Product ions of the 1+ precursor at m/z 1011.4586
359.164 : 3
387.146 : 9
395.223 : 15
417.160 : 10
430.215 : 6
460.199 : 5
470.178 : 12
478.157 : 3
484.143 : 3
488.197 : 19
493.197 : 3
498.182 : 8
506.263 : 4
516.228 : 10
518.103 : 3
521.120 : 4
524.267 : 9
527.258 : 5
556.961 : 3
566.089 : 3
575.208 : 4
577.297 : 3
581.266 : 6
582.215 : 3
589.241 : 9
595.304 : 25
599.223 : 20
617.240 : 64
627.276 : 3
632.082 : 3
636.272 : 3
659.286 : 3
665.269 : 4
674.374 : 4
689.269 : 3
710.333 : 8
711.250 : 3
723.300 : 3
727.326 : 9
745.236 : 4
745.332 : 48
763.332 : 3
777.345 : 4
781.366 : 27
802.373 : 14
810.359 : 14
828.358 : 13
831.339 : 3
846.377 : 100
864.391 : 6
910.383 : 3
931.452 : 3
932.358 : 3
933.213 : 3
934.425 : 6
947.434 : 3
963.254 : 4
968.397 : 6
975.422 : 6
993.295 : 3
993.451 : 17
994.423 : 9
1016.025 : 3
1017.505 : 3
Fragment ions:
395.223	y3
524.267	y4
595.304	y5
710.333	y6
781.366	y7
417.160	b4
488.197	b5
617.240	b6
745.332	b7
846.377	b8
506.263	y4-H2O
577.297	y5-H2O
470.178	b5-H2O
599.223	b6-H2O
727.326	b7-H2O
828.358	b8-H2O
460.199	a5
589.241	a6
993.451	parent-H2O
994.423	parent-NH3
387.146	internal EADA
Peptide: TEADAEKTF
Reliability: firm, 99%
Mods: none
Molecular formula: C43H66N10O18
Calculated monoisotopic mass: 1010.4557 Da
Precursor error: -4.3 ppm
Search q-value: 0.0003
From protein: Nucleolin (NCL, P19338)
Location: 438-446
Precursor neutral mass: 1010.451 Da

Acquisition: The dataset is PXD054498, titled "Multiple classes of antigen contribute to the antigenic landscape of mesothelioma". organism=Homo sapiens. The sample: material: pleural effusion cells; clinical group: epithelioid malignant pleural mesothelioma; extract: HLA class I peptides (W6/32 immunoprecipitation). Prep note: protease digestion skipped. Instrument = Bruker Daltonics timsTOF series.